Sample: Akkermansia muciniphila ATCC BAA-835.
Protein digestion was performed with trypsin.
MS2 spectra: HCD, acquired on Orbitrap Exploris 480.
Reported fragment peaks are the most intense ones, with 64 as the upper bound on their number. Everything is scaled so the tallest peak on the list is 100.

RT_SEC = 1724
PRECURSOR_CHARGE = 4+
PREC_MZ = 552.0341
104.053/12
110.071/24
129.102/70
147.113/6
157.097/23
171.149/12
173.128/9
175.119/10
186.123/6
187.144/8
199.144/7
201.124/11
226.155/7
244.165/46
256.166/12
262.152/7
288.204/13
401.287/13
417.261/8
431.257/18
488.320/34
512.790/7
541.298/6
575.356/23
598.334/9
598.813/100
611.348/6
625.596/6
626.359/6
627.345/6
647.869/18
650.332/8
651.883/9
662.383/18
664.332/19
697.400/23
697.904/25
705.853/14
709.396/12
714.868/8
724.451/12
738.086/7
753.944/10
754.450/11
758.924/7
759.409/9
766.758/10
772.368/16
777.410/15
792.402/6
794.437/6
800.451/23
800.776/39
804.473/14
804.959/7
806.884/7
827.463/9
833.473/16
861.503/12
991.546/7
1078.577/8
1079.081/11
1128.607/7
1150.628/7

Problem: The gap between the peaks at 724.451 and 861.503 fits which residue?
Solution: The gap equals 137.052 and corresponds to histidine (H), which has a residue mass of 137.059.

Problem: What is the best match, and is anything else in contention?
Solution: NRLINLHYGDMTDSSSLIR, confident, 99%

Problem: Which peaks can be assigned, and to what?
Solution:
- b10 2+, 598.813
- y4, 488.320
- immonium H, 110.071
- y5, 575.356
- b11 2+, 664.332
- b7 2+, 431.257
- y6, 662.383
- b13 2+, 772.368
- y7, 777.410
- b12-H2O 2+, 705.853
- y3, 401.287
- y2, 288.204
- b7, 861.503
- immonium M, 104.053
- b6, 724.451
- int. SL, 201.124
- y1, 175.119
- int. SL-CO, 173.128
- y7-H2O, 759.409
- b8 2+, 512.790
- b14-H2O 2+, 806.884
- b9 2+, 541.298

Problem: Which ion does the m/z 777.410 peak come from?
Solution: Identity of m/z 777.410: y7 - the last 7 residues (DSSSLIR), charge 1+.

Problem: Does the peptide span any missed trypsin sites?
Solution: 1, on the C-terminal side of R2.

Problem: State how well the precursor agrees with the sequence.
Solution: The deviation from the calculated m/z of 552.0325 is +2.9 ppm.